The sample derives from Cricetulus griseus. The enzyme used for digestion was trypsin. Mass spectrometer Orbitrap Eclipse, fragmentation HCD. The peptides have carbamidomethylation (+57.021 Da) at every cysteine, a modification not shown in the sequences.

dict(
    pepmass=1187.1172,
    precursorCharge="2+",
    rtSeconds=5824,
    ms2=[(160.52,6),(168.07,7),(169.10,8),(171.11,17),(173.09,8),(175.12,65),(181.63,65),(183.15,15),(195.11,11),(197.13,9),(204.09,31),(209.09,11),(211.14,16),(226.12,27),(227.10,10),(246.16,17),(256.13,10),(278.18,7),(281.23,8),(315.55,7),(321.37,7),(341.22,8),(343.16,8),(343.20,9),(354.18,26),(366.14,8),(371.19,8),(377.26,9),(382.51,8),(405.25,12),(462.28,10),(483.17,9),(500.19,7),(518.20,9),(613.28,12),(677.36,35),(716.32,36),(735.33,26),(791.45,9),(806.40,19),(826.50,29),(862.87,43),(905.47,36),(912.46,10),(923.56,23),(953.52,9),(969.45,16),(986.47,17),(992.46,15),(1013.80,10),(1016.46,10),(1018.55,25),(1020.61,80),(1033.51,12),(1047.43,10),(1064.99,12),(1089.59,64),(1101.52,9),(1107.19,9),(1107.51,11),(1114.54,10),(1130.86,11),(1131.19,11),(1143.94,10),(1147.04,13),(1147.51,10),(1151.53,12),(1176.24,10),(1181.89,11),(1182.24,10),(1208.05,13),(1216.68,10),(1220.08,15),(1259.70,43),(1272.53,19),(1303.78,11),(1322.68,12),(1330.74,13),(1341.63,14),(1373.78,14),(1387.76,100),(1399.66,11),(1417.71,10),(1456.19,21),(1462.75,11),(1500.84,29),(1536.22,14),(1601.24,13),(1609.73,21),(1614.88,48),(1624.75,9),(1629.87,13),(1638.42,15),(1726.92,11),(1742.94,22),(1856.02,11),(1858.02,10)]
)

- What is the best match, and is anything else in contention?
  {"GMGSGQLQNLGAAVAIVESSNTIR": 0.99}

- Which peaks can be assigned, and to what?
  y1+	175.12
y6+	677.36
y7+	806.40
y8+	905.47
y9+	1018.55
y10+	1089.59
y12+	1259.70
y13+	1330.74
y14+	1387.76
y15+	1500.84
y16+	1614.88
y17+	1742.94
y18+	1856.02
b6+	518.20
b10+	986.47
b12+	1114.54
b6-H2O+	500.19
b7-H2O+	613.28
b10-NH3+	969.45

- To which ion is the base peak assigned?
  The peak at m/z 1387.76 is the ion y14+, which here means the last 14 residues (GAAVAIVESSNTIR), charge 1+.

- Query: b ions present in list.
  b6, b10 and b12.

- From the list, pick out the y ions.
  y1, y6, y7, y8, y9, y10, y12, y13, y14, y15, y16, y17 and y18.